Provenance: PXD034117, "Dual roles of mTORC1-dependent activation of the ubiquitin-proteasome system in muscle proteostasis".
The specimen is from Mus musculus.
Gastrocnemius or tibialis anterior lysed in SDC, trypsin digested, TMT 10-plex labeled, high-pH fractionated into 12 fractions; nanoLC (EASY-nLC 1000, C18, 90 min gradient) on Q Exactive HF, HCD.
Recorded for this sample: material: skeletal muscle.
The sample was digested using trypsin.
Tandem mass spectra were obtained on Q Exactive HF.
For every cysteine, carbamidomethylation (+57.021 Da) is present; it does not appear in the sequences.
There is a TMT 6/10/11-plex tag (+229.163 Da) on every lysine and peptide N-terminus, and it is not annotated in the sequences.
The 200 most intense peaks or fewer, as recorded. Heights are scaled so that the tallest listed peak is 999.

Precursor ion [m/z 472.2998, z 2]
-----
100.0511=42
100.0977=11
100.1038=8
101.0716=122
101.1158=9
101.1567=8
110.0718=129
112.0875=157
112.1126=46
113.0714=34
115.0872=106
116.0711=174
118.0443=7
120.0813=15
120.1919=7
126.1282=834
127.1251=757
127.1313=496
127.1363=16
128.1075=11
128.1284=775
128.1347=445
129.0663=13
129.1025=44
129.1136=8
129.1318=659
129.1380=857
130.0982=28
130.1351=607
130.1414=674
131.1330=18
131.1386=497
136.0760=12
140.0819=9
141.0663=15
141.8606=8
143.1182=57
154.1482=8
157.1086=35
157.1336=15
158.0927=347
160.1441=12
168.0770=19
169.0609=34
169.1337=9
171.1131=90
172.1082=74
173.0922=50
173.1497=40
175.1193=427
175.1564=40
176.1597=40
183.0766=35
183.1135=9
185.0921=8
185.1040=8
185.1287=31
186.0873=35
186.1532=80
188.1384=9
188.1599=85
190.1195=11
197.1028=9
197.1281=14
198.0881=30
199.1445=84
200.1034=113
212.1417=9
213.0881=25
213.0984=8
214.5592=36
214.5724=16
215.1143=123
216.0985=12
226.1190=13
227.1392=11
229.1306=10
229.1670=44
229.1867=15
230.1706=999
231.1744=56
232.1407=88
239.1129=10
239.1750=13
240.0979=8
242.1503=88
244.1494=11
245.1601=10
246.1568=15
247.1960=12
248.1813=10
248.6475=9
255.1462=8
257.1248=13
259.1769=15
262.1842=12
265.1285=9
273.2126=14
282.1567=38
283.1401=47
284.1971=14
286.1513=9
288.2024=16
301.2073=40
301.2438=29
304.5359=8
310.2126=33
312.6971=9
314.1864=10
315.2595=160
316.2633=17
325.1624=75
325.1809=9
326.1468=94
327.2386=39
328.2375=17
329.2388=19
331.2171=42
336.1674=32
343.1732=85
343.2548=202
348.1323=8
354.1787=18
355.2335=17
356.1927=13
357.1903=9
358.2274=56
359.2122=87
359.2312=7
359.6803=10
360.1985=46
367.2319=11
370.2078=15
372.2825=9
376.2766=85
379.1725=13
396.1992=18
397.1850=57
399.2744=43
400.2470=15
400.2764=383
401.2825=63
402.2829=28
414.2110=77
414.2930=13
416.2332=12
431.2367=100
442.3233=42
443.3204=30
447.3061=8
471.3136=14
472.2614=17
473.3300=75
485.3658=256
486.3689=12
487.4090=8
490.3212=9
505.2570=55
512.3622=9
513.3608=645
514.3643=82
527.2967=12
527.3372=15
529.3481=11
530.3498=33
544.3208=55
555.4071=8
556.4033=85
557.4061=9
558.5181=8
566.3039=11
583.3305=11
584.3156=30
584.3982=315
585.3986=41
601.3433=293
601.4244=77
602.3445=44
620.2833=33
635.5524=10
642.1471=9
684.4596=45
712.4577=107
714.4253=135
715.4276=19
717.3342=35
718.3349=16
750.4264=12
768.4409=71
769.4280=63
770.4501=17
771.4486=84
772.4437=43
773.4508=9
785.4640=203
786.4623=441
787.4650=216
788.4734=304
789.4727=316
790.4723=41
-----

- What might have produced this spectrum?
  LGLAQGR
Confidence in the match: 99%

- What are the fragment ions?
  175.1193 → y_1
232.1407 → y_2
360.1985 → y_3
431.2367 → y_4
544.3208 → y_5
601.3433 → y_6
343.2548 → b_1
400.2764 → b_2
513.3608 → b_3
584.3982 → b_4
712.4577 → b_5
157.1086 → y_1-18
158.0927 → y_1-17
215.1143 → y_2-17
343.1732 → y_3-17
414.2110 → y_4-17
527.2967 → y_5-17
584.3156 → y_6-17
315.2595 → a_1
372.2825 → a_2
485.3658 → a_3
556.4033 → a_4
684.4596 → a_5
242.1503 → GLA internal
257.1248 → AQG internal
370.2078 → GLAQ internal
101.0716 → imm(Q)
112.0875 → imm(R-17)
129.1136 → imm(R)
230.1706 → intact tag
126.1282 → reporter
127.1251 → reporter
127.1313 → reporter
127.1363 → reporter
128.1284 → reporter
128.1347 → reporter
129.1318 → reporter
129.1380 → reporter
130.1351 → reporter
130.1414 → reporter
131.1330 → reporter
131.1386 → reporter
231.1744 → intact tag M+1
316.2633 → a_1 M+1
401.2825 → b_2 M+1
402.2829 → b_2 M+2
486.3689 → a_3 M+1
514.3643 → b_3 M+1
557.4061 → a_4 M+1
585.3986 → b_4 M+1
602.3445 → y_6 M+1

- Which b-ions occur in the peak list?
  b1, b2, b3, b4 and b5.

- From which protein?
  Laminin subunit alpha-5 (Lama5, Q61001), residues 2585 to 2591; the same sequence is also encoded elsewhere (other genes: 1).

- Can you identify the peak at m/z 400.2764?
  The ion observed at m/z 400.2764 is b_2. It represents the first 2 residues (LG), charge 1+.